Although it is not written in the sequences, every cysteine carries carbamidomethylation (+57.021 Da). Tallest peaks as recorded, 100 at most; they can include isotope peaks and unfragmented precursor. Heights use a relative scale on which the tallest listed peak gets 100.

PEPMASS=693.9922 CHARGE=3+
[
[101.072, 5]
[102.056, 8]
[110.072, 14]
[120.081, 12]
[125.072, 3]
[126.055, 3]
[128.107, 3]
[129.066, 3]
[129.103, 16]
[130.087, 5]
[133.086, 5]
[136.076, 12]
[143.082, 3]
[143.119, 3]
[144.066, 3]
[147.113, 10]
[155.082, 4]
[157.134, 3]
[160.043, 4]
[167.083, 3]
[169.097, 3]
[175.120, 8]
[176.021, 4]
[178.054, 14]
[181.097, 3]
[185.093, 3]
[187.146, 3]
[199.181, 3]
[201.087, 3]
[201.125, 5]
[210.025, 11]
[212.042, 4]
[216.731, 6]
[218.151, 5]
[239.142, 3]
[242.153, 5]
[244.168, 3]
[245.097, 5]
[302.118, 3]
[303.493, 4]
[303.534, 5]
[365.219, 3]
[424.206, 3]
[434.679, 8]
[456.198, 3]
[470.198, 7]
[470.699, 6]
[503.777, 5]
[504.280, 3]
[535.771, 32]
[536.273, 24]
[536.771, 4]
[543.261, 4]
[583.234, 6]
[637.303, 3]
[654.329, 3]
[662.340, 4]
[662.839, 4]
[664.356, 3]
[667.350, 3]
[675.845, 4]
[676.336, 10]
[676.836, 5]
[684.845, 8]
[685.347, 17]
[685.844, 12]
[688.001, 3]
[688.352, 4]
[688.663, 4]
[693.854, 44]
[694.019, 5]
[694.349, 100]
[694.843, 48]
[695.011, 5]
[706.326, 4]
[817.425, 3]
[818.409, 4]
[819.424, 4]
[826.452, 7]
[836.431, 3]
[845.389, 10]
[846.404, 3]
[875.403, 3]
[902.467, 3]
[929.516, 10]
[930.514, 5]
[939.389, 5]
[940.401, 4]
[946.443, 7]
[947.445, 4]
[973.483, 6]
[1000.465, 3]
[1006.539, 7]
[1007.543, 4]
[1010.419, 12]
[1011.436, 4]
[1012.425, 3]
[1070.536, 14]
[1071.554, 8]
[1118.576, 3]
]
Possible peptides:
1. SGHPGM[+15.9949]PMGAAPM[+15.9949]GYQLFAK [very likely, 85%]
PTMs: oxidation on M6 and oxidation on M13; Elemental formula: C91H138N24O26S3; Calculated monoisotopic mass: 2078.9376 Da; Precursor error: +8.2 ppm; Intensity explained: 32%; Bond coverage: 9 of 19; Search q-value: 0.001; Neutral mass: 2078.955 Da; Residues the ladder does not order: S1-M6, P7-G9, G14-L17
Explained peaks:
mz,ion
147.113,y(1)
218.151,y(2)
365.219,y(3)
826.452,y(7)
973.483,y(8)
1070.536,y(9)
535.771,y(9) 2+
583.234,b(6)
434.679,b(9) 2+
939.389,b(10)
470.198,b(10) 2+
1010.419,b(11)
129.103,y(1)-H2O
130.087,y(1)-NH3
201.125,y(2)-NH3
1006.539,y(9)-CH4SO
503.777,y(9)-CH4SO 2+
302.118,internal PGM[+15.9949]
706.326,internal PM[+15.9949]GYQL
101.072,imm Q
110.072,imm H
120.081,imm F
136.076,imm Y
470.699,b(10) 2+ iso1
504.280,y(9)-CH4SO 2+ iso1
536.273,y(9) 2+ iso1
536.771,y(9) 2+ iso2
1007.543,y(9)-CH4SO iso1

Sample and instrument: Derived from Cohnella sp. Recorded for this sample: strain: 56 VKM B-36720; genome: JAZDQE000000000; material: culture supernatant (secretome); extract: in-gel tryptic digest. Peptides were generated by digestion with trypsin. Spectra were recorded on Q Exactive HF using HCD fragmentation.